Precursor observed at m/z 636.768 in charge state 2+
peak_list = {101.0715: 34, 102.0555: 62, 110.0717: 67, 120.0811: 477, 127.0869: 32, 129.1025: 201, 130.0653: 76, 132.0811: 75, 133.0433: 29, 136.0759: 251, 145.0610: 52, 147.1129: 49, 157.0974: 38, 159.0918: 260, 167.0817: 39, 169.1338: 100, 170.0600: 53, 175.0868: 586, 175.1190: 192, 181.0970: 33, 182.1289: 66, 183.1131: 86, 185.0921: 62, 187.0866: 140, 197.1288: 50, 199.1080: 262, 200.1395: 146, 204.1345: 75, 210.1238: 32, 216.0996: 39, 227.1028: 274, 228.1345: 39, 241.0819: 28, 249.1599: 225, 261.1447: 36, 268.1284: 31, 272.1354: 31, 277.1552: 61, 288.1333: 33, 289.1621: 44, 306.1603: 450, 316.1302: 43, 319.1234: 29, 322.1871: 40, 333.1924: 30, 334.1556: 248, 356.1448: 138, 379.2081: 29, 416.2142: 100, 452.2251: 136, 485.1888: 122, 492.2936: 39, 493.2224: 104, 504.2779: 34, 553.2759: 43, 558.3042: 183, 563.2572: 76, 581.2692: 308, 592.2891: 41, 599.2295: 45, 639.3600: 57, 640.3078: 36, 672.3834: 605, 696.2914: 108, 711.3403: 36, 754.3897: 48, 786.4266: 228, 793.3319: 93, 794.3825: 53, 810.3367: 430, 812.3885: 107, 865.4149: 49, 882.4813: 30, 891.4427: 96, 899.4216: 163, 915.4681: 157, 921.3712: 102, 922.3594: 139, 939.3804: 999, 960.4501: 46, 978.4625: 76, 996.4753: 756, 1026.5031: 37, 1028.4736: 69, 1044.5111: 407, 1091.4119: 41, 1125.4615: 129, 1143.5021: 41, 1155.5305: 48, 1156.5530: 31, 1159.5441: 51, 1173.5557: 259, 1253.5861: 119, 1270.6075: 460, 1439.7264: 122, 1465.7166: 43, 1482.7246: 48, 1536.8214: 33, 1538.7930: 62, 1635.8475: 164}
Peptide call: FWENDEYNR (0.99)
Modifications: none
Calculated mass: 1271.5207 Da
Intensity explained: 33%
Bond coverage: 8 of 8
Protein match: M20 family metallopeptidase (HWQ14_21415, A0A7H8UJM7)
Residues: 250-258
Species: Enterobacter cloacae
Measured neutral mass: 1271.521 Da
Order not shown by the fragments: none
Peak annotations: immonium E at 102.06 | immonium F at 120.08 | immonium Y at 136.08 | immonium W at 159.09 | y1 at 175.12 | y2-NH3 at 272.14 | y2 at 289.16 | a2 at 306.16 | b2 at 334.16 | y3 at 452.23 | y4-H2O at 563.26 | y4 at 581.27 | y5 at 696.29 | y6 at 810.34 | y7-H2O at 921.37 | y7-NH3 at 922.36 | y7 at 939.38 | y8 at 1125.46

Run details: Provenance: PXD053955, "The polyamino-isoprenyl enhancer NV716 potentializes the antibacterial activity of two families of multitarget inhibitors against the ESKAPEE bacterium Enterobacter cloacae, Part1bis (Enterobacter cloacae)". Species of origin: Enterobacter cloacae. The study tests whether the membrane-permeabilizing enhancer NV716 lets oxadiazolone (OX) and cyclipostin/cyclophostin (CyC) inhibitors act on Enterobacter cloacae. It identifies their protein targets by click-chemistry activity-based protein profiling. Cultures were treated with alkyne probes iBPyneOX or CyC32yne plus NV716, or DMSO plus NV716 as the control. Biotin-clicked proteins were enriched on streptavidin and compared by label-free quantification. Experimental condition: strain: ATCC 23355; material: cell lysate; extract: streptavidin enrichment of click-labelled proteins. Digestion enzyme: trypsin. Measurements were performed with Q Exactive Plus as the instrument. These are deconvoluted peaks, so an ion of higher charge, the precursor included, can appear at its 1+ m/z.